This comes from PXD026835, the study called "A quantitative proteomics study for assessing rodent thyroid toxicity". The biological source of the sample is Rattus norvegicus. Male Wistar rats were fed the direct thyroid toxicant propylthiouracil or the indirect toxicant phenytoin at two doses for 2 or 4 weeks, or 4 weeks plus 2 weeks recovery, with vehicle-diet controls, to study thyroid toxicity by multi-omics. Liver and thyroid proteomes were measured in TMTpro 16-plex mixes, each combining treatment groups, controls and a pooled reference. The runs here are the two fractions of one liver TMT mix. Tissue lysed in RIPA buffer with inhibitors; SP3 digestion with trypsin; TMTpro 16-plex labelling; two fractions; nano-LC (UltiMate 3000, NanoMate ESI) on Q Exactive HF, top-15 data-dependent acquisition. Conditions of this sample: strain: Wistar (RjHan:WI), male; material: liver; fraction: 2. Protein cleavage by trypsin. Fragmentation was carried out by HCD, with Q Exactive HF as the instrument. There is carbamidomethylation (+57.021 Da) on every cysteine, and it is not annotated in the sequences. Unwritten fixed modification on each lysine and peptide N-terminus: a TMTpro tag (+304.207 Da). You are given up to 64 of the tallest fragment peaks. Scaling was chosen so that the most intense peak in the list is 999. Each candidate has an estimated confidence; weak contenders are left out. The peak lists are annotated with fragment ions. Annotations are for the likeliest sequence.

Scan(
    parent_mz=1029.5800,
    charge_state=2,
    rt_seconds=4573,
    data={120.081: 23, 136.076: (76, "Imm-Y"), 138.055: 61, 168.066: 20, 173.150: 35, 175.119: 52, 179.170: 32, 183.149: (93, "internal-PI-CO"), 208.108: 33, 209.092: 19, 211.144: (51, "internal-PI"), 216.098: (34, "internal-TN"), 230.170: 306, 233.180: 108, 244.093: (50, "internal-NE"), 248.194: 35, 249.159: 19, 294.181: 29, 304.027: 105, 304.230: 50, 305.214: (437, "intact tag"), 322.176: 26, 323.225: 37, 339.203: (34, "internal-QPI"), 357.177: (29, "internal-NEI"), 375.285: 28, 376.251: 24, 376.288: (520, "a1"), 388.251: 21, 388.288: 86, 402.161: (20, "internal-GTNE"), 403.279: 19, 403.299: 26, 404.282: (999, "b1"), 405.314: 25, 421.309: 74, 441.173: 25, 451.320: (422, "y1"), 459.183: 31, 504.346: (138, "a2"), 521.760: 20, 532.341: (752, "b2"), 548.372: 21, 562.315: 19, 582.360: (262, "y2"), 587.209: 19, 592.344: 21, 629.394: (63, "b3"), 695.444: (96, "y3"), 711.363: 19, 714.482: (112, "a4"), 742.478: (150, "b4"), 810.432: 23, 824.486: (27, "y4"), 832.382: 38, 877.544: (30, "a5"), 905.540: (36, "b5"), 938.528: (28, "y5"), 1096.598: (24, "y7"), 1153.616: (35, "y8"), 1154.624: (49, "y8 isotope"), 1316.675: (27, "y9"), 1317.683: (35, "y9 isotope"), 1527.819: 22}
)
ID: VQPIYGGTNEIMK 0.99
PTMs: only the fixed ones; Molecular formula: C80[13C]14H154N18[15N]4O26S; Calculated monoisotopic mass: 2057.1476 Da; Bond coverage: 11 of 12; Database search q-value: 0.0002; Protein: Long-chain specific acyl-CoA dehydrogenase, mitochondrial (Acadl, P15650); Protein positions: 407-419; Organism: Rattus norvegicus; Neutral mass: 2057.145 Da